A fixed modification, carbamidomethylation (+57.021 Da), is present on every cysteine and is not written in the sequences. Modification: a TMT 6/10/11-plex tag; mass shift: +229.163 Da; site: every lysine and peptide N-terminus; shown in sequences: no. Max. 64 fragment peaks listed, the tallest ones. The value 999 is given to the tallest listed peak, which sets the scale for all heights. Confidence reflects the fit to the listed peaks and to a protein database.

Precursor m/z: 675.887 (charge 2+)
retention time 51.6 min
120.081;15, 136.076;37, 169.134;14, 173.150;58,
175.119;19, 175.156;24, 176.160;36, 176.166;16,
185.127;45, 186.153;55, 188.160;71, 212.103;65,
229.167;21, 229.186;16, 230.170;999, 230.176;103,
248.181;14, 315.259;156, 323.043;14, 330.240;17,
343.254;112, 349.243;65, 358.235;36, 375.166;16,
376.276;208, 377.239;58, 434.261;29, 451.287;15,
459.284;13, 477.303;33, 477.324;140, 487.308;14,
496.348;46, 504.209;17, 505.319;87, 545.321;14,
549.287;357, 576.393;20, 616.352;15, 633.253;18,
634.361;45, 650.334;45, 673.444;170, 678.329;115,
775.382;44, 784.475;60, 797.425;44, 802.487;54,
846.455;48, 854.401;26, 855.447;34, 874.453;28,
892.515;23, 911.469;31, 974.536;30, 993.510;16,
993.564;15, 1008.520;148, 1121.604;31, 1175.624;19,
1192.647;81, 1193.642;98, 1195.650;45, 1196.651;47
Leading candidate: FGDEPVTK
Estimated probability: 99%
Calculated monoisotopic mass: 1349.7597 Da
Explained intensity: 56%
Backbone bonds with an ion: 7 of 7
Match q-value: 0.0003
Neutral mass: 1349.759 Da
Matched peaks: {"immonium F": 120.081, "whole tag": 230.170, "a(1)": 349.243, "y(1)": 376.276, "b(1)": 377.239, "b(2)": 434.261, "y(2)": 477.324, "b(3)": 549.287, "y(3)": 576.393, "a(4)": 650.334, "y(4)": 673.444, "b(4)": 678.329, "b(5)": 775.382, "y(5)-H2O": 784.475, "y(5)": 802.487, "a(6)": 846.455, "b(6)": 874.453, "y(7)": 974.536}

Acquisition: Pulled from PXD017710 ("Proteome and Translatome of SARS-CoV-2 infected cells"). Organism of origin: Homo sapiens. Conditions of this sample: run type: fraction series; material: cells; fraction: 3. Proteins were cut into peptides with trypsin. These are HCD spectra acquired on Q Exactive HF.